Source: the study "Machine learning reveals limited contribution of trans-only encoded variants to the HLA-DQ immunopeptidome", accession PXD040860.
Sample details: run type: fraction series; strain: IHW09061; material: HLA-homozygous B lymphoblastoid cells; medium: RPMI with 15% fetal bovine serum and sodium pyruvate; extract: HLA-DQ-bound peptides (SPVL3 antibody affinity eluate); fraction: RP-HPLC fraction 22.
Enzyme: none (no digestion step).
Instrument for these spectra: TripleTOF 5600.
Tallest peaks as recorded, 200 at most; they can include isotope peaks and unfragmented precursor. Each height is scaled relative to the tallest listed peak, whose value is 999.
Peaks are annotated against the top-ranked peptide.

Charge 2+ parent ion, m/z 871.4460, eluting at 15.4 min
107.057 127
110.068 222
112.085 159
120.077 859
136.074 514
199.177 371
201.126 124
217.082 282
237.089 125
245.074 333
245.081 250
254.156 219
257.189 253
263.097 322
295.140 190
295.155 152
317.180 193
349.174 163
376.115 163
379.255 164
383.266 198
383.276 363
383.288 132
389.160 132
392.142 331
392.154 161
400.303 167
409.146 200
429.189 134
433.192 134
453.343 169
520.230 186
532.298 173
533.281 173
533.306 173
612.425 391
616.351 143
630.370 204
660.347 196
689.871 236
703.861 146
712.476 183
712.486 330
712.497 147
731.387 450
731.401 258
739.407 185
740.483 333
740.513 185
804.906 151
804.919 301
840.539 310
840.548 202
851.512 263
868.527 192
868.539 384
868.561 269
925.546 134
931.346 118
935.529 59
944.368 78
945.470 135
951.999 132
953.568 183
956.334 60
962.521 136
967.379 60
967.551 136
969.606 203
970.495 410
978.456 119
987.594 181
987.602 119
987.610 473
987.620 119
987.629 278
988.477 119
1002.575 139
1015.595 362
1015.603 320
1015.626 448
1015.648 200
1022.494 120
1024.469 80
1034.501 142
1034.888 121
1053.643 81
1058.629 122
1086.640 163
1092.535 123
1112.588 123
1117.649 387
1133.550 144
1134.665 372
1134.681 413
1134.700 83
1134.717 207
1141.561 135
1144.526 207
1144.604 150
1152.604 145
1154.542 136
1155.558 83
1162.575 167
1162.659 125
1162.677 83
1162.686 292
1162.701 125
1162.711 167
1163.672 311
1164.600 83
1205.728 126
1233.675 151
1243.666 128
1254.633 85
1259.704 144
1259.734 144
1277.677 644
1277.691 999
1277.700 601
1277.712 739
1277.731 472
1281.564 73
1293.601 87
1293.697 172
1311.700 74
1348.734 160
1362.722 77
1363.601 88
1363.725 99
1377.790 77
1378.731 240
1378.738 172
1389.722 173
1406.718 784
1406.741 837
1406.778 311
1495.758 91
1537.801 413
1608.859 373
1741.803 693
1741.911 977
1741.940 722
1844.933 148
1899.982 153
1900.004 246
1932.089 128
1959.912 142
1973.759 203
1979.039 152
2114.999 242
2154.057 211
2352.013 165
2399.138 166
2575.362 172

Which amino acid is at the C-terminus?
Aspartate, D.

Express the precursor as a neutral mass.
From (m/z − 1.00728) × 2 we get 1740.877 Da.

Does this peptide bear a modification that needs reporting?
No.

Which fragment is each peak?
383.276 b3, 612.425 b5, 740.483 b6, 868.539 b7, 1015.603 b8, 1162.686 b9, 1277.700 b10, 1406.741 b11, 703.861 b11(2+), 1537.801 b12, 1608.859 b13, 804.919 b13(2+), 851.512 b7-NH3, 1259.704 b10-H2O, 630.370 b10-H2O(2+), 1389.722 b11-NH3, 199.177 a2, 712.486 a6, 840.548 a7, 987.610 a8, 1134.681 a9, 1378.738 a11, 112.085 immonium R-NH3, 1163.672 b9 13C

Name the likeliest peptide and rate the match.
ILRKTQQFFDEMAD [99%]

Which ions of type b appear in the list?
b3, b5, b6, b7, b8, b9, b10, b11, b12 and b13.

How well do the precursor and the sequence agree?
Taking 871.4325 as the calculated m/z, the error equals +15.5 ppm.

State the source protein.
V-type proton ATPase 116 kDa subunit a 1 (ATP6V0A1, Q93050), residues 131 to 144.

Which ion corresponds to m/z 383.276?
The ion observed at m/z 383.276 is b3. It represents the first 3 residues (ILR), charge 1+.